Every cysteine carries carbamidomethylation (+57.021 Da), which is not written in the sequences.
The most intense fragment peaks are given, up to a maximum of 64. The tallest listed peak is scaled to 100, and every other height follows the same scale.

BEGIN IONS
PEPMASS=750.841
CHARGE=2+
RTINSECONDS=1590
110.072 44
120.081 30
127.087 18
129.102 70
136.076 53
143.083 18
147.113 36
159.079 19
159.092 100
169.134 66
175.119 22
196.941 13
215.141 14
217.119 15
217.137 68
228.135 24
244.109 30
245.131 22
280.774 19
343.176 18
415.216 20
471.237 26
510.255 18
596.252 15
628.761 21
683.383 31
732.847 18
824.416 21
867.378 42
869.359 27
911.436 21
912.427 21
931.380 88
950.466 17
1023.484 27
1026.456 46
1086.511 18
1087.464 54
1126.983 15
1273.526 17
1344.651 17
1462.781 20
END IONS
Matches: {"AGVWGVGYNSDM(ox)TK": "90%"}
PTMs: oxidation on M12
Molecular formula: C65H97N17O22S
Calculated monoisotopic mass: 1499.6715 Da
Bonds covered: 5 of 13
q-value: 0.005
Source protein: Basic membrane protein (ANACAC_00400, B0MA26)
Precursor neutral mass: 1499.667 Da
Explained peaks:
147.113: y1
931.380: y8
1087.464: y10
1273.526: y11
228.135: b3
471.237: b5
129.102: y1-H2O
628.761: y11-NH3++
343.176: int. GVW
136.076: imm(Y)
159.092: imm(W)

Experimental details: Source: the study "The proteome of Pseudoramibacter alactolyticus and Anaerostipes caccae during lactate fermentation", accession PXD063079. The study covers Anaerostipes caccae and Pseudoramibacter alactolyticus. Experimental condition: material: cells; time: mid-exponential phase. Digestion: trypsin. Data were collected with HCD fragmentation on Q Exactive.